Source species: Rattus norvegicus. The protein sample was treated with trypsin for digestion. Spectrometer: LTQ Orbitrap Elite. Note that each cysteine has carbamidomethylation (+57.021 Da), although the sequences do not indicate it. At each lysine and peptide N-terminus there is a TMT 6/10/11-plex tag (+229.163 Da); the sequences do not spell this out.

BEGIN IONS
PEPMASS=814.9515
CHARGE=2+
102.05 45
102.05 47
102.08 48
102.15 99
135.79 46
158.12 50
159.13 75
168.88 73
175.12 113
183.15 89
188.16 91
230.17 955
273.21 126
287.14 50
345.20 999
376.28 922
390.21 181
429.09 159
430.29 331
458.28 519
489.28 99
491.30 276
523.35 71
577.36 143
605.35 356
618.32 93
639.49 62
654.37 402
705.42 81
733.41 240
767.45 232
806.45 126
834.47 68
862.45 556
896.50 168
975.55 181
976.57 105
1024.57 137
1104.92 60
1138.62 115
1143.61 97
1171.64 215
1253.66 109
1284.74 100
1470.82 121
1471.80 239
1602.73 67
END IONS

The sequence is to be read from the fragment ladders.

The precursor ion at m/z 814.9515 carries charge 2+, so its neutral mass is 1627.888 Da.

Reading from the C-terminal end, the y series starts at water plus a proton (19.018):
y1 376.28: +357.26 = K(+229.16)
y2 491.30: +115.02 = D
y3 654.37: +163.07 = Y
y4 767.45: +113.08 = L/I
y5 896.50: +129.05 = E
Mass difference, last y ion to MH+: 732.40 = a gap that this step does not resolve

b ladder as read from the N-terminus, with a proton (1.007) as the base:
b1 345.20: +344.19 = D with the terminal +229.16
b2 458.28: +113.08 = L/I
b3 605.35: +147.07 = F
b4 733.41: +128.06 = Q
b5 862.45: +129.04 = E

The matching peptide is DIFQEIYDK; 1627.886 Da is its calculated mass. The ladders do not distinguish L from I.

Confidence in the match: secure
Fragment matches: {"376.28": "y1", "491.30": "y2", "654.37": "y3", "767.45": "y4", "896.50": "y5", "345.20": "b1", "458.28": "b2", "605.35": "b3", "733.41": "b4", "862.45": "b5", "430.29": "a2", "577.36": "a3", "230.17": "cleaved tag"}